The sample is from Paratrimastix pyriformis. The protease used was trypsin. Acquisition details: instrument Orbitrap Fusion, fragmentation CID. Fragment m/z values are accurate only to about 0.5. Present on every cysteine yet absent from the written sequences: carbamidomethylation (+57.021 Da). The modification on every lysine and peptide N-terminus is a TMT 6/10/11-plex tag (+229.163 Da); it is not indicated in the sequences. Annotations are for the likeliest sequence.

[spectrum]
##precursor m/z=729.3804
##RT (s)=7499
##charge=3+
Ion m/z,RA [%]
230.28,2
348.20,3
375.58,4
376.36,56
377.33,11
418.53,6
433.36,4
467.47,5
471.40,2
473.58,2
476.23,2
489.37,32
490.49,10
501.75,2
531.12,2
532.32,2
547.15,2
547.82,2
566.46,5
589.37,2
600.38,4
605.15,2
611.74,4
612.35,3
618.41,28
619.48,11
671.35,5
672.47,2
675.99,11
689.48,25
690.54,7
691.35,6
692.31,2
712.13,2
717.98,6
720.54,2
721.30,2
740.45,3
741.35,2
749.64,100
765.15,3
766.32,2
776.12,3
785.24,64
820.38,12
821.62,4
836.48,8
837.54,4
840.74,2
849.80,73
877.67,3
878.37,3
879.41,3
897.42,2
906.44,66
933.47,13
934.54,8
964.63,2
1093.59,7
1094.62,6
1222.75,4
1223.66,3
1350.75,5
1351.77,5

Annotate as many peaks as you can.
376.36	y1
377.33	y1 M+1
471.40	y2-H2O
489.37	y2
490.49	y2 M+1
600.38	y3-H2O
611.74	b8^2+
618.41	y3
619.48	y3 M+1
671.35	y4-H2O
672.47	y4-H2O M+1
675.99	b9^2+
689.48	y4
690.54	y4 M+1
749.64	b10^2+
785.24	b11^2+
820.38	b5
836.48	y5
837.54	y5 M+1
849.80	b12^2+
933.47	b6
934.54	b6 M+1
964.63	y6
1350.75	b9

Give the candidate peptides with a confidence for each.
  TCSLELCEQFAELK (99%)

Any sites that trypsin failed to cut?
Count: 0.